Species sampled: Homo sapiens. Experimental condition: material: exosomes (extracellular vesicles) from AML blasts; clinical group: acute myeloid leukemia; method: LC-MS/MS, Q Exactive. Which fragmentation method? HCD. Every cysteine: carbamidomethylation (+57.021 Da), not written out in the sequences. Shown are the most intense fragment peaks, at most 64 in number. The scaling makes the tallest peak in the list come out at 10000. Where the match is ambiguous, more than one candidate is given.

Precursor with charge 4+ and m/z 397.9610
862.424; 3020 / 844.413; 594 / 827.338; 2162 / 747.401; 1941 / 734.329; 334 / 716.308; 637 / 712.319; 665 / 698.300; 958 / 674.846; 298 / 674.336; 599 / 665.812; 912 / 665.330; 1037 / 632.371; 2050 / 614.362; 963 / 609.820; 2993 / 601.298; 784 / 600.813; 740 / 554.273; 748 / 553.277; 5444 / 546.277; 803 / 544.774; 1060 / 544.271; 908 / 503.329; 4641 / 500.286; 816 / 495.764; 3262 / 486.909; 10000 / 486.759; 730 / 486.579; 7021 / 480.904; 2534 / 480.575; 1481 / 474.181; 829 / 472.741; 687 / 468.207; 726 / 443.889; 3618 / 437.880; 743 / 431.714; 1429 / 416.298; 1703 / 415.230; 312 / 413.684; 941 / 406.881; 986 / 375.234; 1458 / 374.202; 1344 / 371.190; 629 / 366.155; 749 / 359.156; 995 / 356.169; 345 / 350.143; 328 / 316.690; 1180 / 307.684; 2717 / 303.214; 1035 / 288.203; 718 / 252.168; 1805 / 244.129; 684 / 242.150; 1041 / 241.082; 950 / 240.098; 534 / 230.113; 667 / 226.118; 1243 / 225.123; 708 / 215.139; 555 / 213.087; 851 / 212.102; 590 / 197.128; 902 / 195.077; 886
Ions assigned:
y2 +RK	303.214
y3 +L	416.298
y4 +S	503.329
y4++	252.168
y5 +E	632.371
y5++	316.690
y6 +D	747.401
y6++	374.202
y7 +D	862.424
y7++	431.714
y8++ +K	495.764
y9++ +D	553.277
y10++ +L	609.820
y10+++	406.881
y11++ +E	674.336
b2 +IQ	242.150
b3 +E	371.190
y5-H2O	614.362
y5-H2O++	307.684
y7-H2O	844.413
y8-H2O++	486.759
y9-H2O++	544.271
y10-H2O++	600.813
y11-H2O++	665.330
b2-NH3	225.123
internal-DK	244.129
internal-DKD	359.156
internal-DKDD	474.181
y9-H2O++ 13C	544.774
Suggested sequence: IQELDKDDESLRK (99%)
Mods: none
Formula: C66H113N19O26
Precursor mass error: +2.8 ppm
Backbone bonds with an ion: 10 of 12
From protein: Rho GDP-dissociation inhibitor 1 (ARHGDIA, P52565)
Protein's organism: Homo sapiens
Precursor neutral mass: 1587.815 Da